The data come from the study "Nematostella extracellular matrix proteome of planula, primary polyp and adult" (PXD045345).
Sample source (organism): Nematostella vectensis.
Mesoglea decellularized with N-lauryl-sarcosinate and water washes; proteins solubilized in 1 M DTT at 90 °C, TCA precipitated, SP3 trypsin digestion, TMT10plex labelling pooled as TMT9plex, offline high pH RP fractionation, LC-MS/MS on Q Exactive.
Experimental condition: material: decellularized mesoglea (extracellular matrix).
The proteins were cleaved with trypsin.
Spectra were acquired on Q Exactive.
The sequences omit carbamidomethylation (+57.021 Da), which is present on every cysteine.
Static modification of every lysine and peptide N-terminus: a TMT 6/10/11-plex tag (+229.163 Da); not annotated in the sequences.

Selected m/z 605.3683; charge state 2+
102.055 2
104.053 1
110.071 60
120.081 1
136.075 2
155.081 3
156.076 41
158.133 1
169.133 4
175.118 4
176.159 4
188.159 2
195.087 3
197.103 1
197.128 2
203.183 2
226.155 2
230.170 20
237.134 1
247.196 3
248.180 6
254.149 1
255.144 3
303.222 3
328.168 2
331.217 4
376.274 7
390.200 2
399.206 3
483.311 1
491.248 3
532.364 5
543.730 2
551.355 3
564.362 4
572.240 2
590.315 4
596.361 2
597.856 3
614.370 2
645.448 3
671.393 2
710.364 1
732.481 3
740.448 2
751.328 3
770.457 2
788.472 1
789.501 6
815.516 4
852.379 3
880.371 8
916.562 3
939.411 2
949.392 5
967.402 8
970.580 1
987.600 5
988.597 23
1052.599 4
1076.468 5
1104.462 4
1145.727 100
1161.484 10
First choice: TM(ox)SLGVK, high
Monoisotopic mass: 1208.7204 Da
Error: +1.3 ppm
Share of listed intensity explained: 14%
Bonds covered: 5 of 6
Taxon: Nematostella vectensis
Measured neutral mass: 1208.722 Da
Fragment assignments: {"y1": 376.27, "y3": 532.36, "y4": 645.45, "y5": 732.48, "b1": 331.22, "y6-CH4SO": 815.52, "b4-CH4SO": 614.37, "b5-CH4SO": 671.39, "b6-CH4SO": 770.46, "a1": 303.22, "parent-H2O^2": 596.36, "imm. M": 104.05, "tag ion": 230.17}